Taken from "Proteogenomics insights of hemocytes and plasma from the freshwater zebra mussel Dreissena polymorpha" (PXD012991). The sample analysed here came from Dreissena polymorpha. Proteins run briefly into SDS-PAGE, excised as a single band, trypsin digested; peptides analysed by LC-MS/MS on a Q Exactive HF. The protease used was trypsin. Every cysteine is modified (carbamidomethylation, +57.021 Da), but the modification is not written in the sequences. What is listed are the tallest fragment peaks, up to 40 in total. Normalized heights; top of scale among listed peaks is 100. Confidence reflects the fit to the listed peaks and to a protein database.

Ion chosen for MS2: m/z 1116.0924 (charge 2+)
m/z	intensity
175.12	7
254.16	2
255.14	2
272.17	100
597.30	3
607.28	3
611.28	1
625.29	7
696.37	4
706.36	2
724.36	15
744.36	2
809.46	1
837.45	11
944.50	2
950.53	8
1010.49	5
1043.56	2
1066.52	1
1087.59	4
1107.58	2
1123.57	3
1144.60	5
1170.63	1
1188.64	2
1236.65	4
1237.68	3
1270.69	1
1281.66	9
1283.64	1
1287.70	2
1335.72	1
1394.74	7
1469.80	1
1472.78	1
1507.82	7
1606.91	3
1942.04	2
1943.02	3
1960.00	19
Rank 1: LASESHVIIHTVSISQAADPR
P(correct): 99%
Monoisotopic mass: 2230.1706 Da; Mass error: -0.2 ppm; Backbone bonds with an ion: 10 of 20; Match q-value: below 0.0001; Protein: VWFA domain-containing protein (DPMN_143807, A0A9D4JKC9); Protein positions: 427-447
Assignments: 175.12 [y1+] | 272.17 [y2+] | 744.36 [y7+] | 1144.60 [y11+] | 1281.66 [y12+] | 1394.74 [y13+] | 1507.82 [y14+] | 625.29 [b6+] | 724.36 [b7+] | 837.45 [b8+] | 950.53 [b9+] | 1087.59 [b10+] | 1188.64 [b11+] | 1287.70 [b12+] | 1960.00 [b19+] | 254.16 [y2-H2O+] | 255.14 [y2-NH3+] | 607.28 [b6-H2O+] | 706.36 [b7-H2O+] | 1170.63 [b11-H2O+] | 1469.80 [b14-H2O+] | 597.30 [a6+] | 696.37 [a7+] | 809.46 [a8+] | 1107.58 [prec-NH3++]